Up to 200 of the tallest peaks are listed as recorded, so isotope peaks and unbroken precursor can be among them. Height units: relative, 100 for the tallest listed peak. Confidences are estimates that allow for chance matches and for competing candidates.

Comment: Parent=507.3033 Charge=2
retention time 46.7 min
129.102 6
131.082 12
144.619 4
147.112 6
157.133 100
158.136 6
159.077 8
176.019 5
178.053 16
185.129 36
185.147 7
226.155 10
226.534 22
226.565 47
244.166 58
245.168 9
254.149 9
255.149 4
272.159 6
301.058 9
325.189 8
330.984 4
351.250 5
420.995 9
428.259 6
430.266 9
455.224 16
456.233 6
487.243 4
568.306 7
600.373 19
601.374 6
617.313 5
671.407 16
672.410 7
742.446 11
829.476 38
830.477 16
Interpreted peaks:
147.112 y1 +K
244.166 y2 +P
430.266 y4 +SV
600.373 y6 +GI
671.407 y7 +A
742.446 y8 +A
829.476 y9 +S
185.129 b2 +AL
272.159 b3 +S
129.102 y1-H2O
226.155 y2-H2O
254.149 b3-H2O
325.189 b4-H2O
157.133 a2
131.082 int(SA-CO)
159.077 int(SA)
158.136 a2 M+1
245.168 y2 M+1
601.374 y6 M+1
672.410 y7 M+1
830.477 y9 M+1
Sequence: ALSAAGISVPK
Confidence: 0.99
PTMs: none
Chemical formula: C45H80N12O14
Calculated monoisotopic mass: 1012.5917 Da
Precursor error: +0.3 ppm
Intensity explained: 69%
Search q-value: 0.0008
Measured neutral mass: 1012.592 Da
Termini: one end was not made by the enzyme
Order not fixed by the main ion series: A1-L2, G6-I7, S8-V9

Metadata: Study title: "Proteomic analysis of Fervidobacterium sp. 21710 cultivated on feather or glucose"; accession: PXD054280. Sample conditions: organism: Fervidobacterium sp; strain: DSM 21710; genome: CP126500. Proteins were cut into peptides with trypsin. MS used: Orbitrap Exploris 480.